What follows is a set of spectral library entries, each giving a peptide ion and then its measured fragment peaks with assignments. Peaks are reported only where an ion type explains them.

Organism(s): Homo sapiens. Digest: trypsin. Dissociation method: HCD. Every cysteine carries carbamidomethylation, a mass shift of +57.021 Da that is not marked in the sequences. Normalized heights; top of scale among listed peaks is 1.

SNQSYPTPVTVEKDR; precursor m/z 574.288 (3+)
- 136.076:0.26 Y immonium
- 171.112:0.20 int. PT-CO
- 175.119:0.16 y1
- 185.055:0.12 b2-NH3
- 199.107:0.24 int. PT
- 202.082:0.27 b2
- 313.113:0.12 b3-NH3
- 330.141:0.10 b3
- 374.204:0.09 y6²⁺
- 418.242:0.11 y3
- 472.263:1.00 y8²⁺
- 513.780:0.10 y9-H2O²⁺
- 522.789:0.16 y9²⁺
- 547.288:0.16 y4
- 562.307:0.12 y10-H2O²⁺
- 571.314:0.53 y10²⁺
- 646.352:0.16 y5
- 652.846:0.26 y11²⁺
- 747.399:0.47 y6
- 751.880:0.11 y13-NH3²⁺
- 846.470:0.11 y7
- 943.519:0.67 y8
- 1044.563:0.10 y9
- 1141.619:0.27 y10
Confidence in the match: 99%